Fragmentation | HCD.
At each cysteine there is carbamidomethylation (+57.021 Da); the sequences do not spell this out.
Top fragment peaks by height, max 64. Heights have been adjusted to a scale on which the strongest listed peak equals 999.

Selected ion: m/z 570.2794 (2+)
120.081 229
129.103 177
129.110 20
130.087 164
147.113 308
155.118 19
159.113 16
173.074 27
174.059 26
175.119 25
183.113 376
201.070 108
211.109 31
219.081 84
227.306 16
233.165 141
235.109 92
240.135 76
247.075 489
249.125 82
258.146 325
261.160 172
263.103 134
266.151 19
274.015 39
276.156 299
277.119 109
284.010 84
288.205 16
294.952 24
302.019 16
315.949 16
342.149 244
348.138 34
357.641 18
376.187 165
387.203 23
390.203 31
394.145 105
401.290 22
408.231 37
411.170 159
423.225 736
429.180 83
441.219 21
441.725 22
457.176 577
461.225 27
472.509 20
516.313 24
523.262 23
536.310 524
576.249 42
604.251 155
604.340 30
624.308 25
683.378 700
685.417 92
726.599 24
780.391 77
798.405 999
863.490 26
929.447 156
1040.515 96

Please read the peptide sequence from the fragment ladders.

Neutral mass 1138.544 Da (precursor m/z 570.2794, 2+).

y series, read from the C-terminus, beginning at water plus a proton (19.018):
y1 147.113: +128.095 = K
y2 276.156: +129.043 = E
y3 423.225: +147.069 = F
y4 536.310: +113.085 = L/I
y5 683.378: +147.068 = F
y6 798.405: +115.027 = D
y7 929.447: +131.042 = M
Between the last y ion and the whole peptide (MH+): 210.10 = a stretch of undetermined residues

b ions: N-terminus first, starting mass one proton (1.007):
b 211.109: +210.102 = a stretch of undetermined residues
b 342.149: +131.040 = M
b 457.176: +115.027 = D
b 604.251: +147.075 = F

Putting the steps together: <210.102>MDFLFEK. This is not a full sequence. Read L as L or I.

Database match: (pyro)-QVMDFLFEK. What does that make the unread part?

Gap 210.102 -> (pyro)-QV (210.100)
Peptide mass: 1138.537 Da (calculated).

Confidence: 99%
Fragment ions: 120.081 immonium F | 129.103 y1-H2O | 130.087 y1-NH3 | 147.113 y1 | 183.113 a2 | 211.109 b2 | 219.081 int MD-CO | 233.165 int FL-CO | 235.109 int DF-CO | 247.075 int MD | 249.125 int FE-CO | 258.146 y2-H2O | 261.160 int FL | 263.103 int DF | 276.156 y2 | 277.119 int FE | 342.149 b3 | 376.187 int DFL | 390.203 int LFE | 394.145 int MDF | 408.231 int FLF | 423.225 y3 | 429.180 a4 | 457.176 b4 | 536.310 y4 | 576.249 a5 | 604.251 b5 | 683.378 y5 | 780.391 y6-H2O | 798.405 y6 | 929.447 y7